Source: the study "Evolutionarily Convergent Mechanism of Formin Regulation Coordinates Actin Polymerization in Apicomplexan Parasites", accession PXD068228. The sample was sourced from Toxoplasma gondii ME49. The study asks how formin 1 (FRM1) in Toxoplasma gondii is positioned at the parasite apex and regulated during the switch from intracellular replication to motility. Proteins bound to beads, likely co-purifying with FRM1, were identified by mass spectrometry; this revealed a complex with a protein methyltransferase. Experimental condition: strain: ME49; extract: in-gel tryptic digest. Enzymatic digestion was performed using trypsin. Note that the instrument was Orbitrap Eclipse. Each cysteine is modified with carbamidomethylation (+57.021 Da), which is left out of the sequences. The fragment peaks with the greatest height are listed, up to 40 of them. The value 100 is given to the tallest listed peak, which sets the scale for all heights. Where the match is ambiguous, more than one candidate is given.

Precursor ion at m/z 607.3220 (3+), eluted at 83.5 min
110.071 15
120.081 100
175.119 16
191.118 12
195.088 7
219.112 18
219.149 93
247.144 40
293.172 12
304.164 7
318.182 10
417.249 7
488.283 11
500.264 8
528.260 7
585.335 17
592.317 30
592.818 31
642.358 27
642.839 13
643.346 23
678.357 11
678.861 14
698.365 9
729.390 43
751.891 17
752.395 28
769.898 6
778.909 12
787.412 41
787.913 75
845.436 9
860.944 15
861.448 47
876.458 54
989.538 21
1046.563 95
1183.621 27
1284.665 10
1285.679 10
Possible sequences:
1. VFAFATHGLFSGPAIER [0.99]
Molecular formula: C86H126N22O22
Precursor mass error: +1.4 ppm
Explained intensity: 88%
Bonds covered: 16 of 16
Protein: ribose-phosphate diphosphokinase (TGME49_220100, S8F5K6)
Location: 484-500
Taxon: Toxoplasma gondii
Observed mass: 1818.944 Da
Stretches of unproven order: none
Interpreted peaks:
120.08 immonium F
1046.56 y10
219.15 a2
787.91 y15 2+ 13C
876.46 y8
729.39 y7
787.41 y15 2+
247.14 b2
592.82 y11 2+ 13C
592.32 y11 2+
752.40 y14 2+ 13C
1183.62 y11
642.36 y6
989.54 y9
219.11 FA internal
585.34 y5
751.89 y14 2+
175.12 y1
110.07 immonium H
860.94 y16 2+
678.86 y13 2+ 13C
642.84 y12 2+
293.17 y5 2+
191.12 FA-CO internal
488.28 y4
678.36 y13 2+
318.18 b3
1285.68 y12 13C
1284.67 y12
195.09 HG internal
304.16 y2
417.25 y3